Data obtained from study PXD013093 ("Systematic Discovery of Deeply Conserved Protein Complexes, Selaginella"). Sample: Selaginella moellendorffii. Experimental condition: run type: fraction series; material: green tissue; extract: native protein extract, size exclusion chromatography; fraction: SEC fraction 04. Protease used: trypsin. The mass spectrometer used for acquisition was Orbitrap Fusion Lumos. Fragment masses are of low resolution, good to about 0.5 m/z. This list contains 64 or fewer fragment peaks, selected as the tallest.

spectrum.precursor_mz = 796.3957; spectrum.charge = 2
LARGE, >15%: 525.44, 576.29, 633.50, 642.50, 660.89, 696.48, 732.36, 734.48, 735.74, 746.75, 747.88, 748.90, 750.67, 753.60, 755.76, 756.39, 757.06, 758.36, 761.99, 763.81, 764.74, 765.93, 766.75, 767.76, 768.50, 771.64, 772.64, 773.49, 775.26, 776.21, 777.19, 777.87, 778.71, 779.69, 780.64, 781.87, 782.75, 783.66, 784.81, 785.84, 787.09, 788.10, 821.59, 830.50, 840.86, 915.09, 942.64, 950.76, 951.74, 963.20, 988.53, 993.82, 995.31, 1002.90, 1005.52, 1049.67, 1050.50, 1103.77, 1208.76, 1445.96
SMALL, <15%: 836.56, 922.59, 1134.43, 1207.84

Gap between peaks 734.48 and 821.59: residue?
The residue mass of serine (S) is 87.03, which matches the gap of 87.11.

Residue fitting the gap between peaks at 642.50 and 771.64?
They sit 129.14 apart, and that matches glutamate (E) (residue mass 129.04).

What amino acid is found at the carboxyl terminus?
That is lysine (K).

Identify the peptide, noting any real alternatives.
* SIAEAAVESTGSNEVK 0.99

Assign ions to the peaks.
[(525.44, "b6-H2O"), (633.50, "y6"), (642.50, "b7"), (696.48, "y14^2"), (734.48, "y7"), (771.64, "b8"), (772.64, "b8 iso1"), (787.09, "precursor-H2O^2"), (821.59, "y8"), (950.76, "y9"), (951.74, "y9 iso1"), (1049.67, "y10"), (1050.50, "y10 iso1"), (1103.77, "b12"), (1445.96, "b15")]

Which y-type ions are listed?
y6, y7, y8, y9, y10 and y14.

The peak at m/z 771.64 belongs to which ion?
The peak at m/z 771.64 belongs to b8, i.e. the first 8 residues (SIAEAAVE), charge 1+.

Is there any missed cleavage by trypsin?
No.